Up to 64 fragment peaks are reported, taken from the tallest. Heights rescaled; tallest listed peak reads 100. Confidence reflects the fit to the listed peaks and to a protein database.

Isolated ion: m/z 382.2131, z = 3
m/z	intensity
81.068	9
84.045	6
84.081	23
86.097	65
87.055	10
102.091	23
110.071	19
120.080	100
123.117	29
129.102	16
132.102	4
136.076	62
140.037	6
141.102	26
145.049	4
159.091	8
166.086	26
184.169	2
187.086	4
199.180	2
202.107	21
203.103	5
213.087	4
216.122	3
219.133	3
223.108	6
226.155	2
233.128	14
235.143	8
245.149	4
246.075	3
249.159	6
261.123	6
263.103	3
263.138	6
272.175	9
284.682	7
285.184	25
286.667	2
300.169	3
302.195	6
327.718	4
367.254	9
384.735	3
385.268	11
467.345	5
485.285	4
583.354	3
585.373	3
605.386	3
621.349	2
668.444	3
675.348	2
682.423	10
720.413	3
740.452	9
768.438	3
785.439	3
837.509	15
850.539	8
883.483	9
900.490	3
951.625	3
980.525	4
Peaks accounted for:
| m/z | ion |
|---|---|
| 166.09 | y1 +F |
| 785.44 | y6 |
| 261.12 | b2 +PY |
| 263.10 | y2-NH3 |
| 233.13 | a2 |
| 235.14 | int YV-CO |
| 263.14 | int YV |
| 86.10 | imm L/I |
| 87.06 | imm N |
| 110.07 | imm H |
| 120.08 | imm F |
| 136.08 | imm Y |
Best hit: PYVVRLHNF
Conf.: very likely
Theoretical neutral mass: 1143.6189 Da | Precursor mass error: -1.3 ppm | Intensity explained: 45% | Bonds covered: 3 of 8 | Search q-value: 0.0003 | Precursor neutral mass: 1143.617 Da

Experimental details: In terms of species, the sample is from Homo sapiens. The peptides were measured without protease digestion. MS/MS acquired on Q Exactive.